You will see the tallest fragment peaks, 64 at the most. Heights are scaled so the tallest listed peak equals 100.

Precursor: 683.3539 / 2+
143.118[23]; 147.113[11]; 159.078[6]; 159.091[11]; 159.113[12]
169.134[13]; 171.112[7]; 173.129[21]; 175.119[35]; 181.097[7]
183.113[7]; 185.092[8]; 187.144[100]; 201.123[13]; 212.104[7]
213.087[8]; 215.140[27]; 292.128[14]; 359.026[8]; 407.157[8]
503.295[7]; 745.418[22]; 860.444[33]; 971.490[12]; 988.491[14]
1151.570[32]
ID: TIYQDLEQSIR [0.99]
Monoisotopic mass: 1364.6936 Da | Error: -0.3 ppm | Bond coverage: 6 of 10 | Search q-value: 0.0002 | Protein: Protein kinase C and casein kinase substrate in neurons 2 (PACSIN2, A0A9L0T362) | Location: 313-323 | Protein's organism: Equus caballus | Neutral mass: 1364.693 Da
Annotated peaks:
mz,ion
173.129,internal SI-CO
175.119,y1
183.113,internal SI-H2O
187.144,a2
201.123,internal SI
215.140,b2
292.128,internal YQ
407.157,internal YQD
503.295,y4
745.418,y6
860.444,y7
971.490,y8-NH3
988.491,y8
1151.570,y9

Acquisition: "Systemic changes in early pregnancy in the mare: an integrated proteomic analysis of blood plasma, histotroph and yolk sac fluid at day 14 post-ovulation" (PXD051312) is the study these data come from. Derived from Equus caballus. Proteins were proteolysed with trypsin. Fragmentation by HCD.